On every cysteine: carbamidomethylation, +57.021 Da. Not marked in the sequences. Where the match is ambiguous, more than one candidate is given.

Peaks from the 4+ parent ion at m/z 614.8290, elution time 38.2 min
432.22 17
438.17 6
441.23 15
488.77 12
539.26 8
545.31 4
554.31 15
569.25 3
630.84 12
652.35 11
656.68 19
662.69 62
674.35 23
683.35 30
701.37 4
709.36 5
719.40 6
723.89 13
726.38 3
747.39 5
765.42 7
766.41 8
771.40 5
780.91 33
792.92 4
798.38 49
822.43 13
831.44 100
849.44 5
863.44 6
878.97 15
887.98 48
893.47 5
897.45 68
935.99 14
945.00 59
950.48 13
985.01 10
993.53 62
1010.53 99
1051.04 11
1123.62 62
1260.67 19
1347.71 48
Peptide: LIEDPNLTNVSHLLVDEIHER [99%]
Chemical formula: C107H174N30O36; Monoisotopic mass: 2455.2707 Da; Mass error: +6.6 ppm; Explained intensity: 85%; Bonds covered: 16 of 20; Neutral mass: 2455.287 Da; Order taken from the database: L1-E3, H19-R21
Identified fragments:
m/z 831.44: y_14^2
m/z 1010.53: b_9
m/z 897.45: y_7
m/z 1123.62: y_9
m/z 662.69: y_17^3
m/z 993.53: y_17^2
m/z 945.00: y_16^2
m/z 798.38: y_6
m/z 1347.71: y_11
m/z 887.98: y_15^2
m/z 780.91: y_13^2
m/z 683.35: y_5
m/z 674.35: y_11^2
m/z 1260.67: y_10
m/z 878.97: b_16-NH3^2
m/z 441.23: y_3
m/z 554.31: y_4
m/z 935.99: y_16-H2O^2
m/z 822.43: y_14-H2O^2
m/z 723.89: b_13^2
m/z 630.84: y_10^2
m/z 1051.04: y_18^2
m/z 985.01: y_17-NH3^2

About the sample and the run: The sample material stems from Arabidopsis thaliana. The sample: material: rosette leaf, StrepTactin affinity eluate. Digestion was done with trypsin. The experiment used Q Exactive as its mass spectrometer.